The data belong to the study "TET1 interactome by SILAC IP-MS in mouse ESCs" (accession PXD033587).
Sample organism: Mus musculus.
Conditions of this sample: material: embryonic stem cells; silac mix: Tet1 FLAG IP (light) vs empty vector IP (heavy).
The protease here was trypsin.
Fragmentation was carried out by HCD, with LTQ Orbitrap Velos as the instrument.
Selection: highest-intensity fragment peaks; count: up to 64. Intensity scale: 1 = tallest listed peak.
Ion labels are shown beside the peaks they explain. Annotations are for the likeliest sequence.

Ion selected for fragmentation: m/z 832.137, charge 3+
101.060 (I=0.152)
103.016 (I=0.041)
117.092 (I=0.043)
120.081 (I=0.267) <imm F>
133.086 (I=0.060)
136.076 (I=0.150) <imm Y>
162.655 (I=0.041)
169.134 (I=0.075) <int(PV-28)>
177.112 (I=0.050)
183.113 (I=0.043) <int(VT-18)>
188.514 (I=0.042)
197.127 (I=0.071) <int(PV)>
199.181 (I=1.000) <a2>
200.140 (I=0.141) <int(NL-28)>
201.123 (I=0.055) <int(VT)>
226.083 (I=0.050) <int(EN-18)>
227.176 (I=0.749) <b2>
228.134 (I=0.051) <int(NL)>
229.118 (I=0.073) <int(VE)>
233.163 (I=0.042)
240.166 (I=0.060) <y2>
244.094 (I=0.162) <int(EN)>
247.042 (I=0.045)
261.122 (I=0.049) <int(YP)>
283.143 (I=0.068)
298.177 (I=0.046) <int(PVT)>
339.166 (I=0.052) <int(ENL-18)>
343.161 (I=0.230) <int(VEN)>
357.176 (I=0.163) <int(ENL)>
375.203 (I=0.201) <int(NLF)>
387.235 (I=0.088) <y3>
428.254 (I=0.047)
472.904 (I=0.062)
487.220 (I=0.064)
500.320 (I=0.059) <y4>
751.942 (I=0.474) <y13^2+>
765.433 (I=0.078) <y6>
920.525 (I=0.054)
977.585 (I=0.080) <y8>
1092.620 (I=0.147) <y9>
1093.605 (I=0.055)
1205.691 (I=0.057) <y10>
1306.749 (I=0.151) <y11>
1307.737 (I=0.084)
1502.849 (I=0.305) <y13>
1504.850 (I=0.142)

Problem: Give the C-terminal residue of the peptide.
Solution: Lysine, symbol K.

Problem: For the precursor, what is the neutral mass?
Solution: Evaluating 3 × (m/z − 1.00728) gives 2493.389 Da.

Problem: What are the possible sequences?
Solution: IIVENLFYPVTLDVLHQIFSK[+6.0201] - firm

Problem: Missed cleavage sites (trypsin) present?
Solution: Zero.

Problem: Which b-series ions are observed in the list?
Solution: b2.

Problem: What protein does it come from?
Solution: Polypyrimidine tract-binding protein 1 (Ptbp1, P17225), residues 185 to 205.